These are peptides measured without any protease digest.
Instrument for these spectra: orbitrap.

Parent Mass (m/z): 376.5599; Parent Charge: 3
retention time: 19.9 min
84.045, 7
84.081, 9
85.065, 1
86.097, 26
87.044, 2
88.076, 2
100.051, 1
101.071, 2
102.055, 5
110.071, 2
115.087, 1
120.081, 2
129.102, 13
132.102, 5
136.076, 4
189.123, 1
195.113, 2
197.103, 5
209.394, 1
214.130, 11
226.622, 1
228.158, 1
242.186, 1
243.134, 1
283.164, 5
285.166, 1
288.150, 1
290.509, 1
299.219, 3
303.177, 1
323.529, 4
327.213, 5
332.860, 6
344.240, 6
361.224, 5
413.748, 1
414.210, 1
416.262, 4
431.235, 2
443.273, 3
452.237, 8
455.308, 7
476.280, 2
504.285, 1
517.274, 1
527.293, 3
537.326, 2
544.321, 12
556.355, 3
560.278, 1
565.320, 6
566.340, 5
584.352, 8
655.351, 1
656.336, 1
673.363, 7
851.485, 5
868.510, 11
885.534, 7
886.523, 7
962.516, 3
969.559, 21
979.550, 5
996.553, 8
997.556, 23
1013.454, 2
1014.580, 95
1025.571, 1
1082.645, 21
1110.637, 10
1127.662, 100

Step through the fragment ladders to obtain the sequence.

At charge 3+, a precursor m/z of 376.5599 gives a neutral mass of 1126.658 Da.

The y ladder begins at 19.018 (water plus a proton) and is read from the C-terminus:
y1 132.102: +113.084 = L/I
y3 416.262: +284.160 = a gap (could be Q + R, in either order)
y4 544.321: +128.059 = Q
y5 673.363: +129.042 = E
Subtracting the last y ion from MH+: 454.30 = an unread stretch

For the b series, read from the N-terminus and start from a proton (1.007):
b2 214.130: +213.123 = a gap (could be G + R, or N + V, in either order)
b3 327.213: +113.083 = L/I
b4 455.308: +128.095 = K
b5 584.352: +129.044 = E
b7 868.510: +284.158 = a gap (could be Q + R, in either order)
The whole peptide (MH+ - H2O) lies 241.14 above the last b ion, matching a gap (could be L/I + Q, in either order)

Joining the ladders at b 868.510 and y 416.262: 156.10 = R
Joining the ladders at b 868.510 and y 132.102: 128.06 = Q

So far the sequence reads <213.123>LKEQRQL, with masses in place of the unread parts. L stands for leucine or isoleucine, which have the same mass.

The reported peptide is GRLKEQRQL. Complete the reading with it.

GR accounts for the 213.123 gap (calc. 213.123).
Peptide mass: 1126.657 Da (calculated).

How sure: 0.99
Annotation:
imm. E-H2O	84.045
imm. K-NH3	84.081
imm. L/I	86.097
imm. Q	101.071
imm. E	102.055
y1	132.102
b2-NH3	197.103
b2	214.130
b4^2+	228.158
y2-NH3	243.134
a3	299.219
b3	327.213
internal EQR	414.210
y3	416.262
b4	455.308
y4-NH3	527.293
y4	544.321
a5	556.355
b5-H2O	566.340
b5	584.352
y5-H2O	655.351
y5-NH3	656.336
y5	673.363
b7-NH3	851.485
b7	868.510
b8-NH3	979.550
prec	1127.662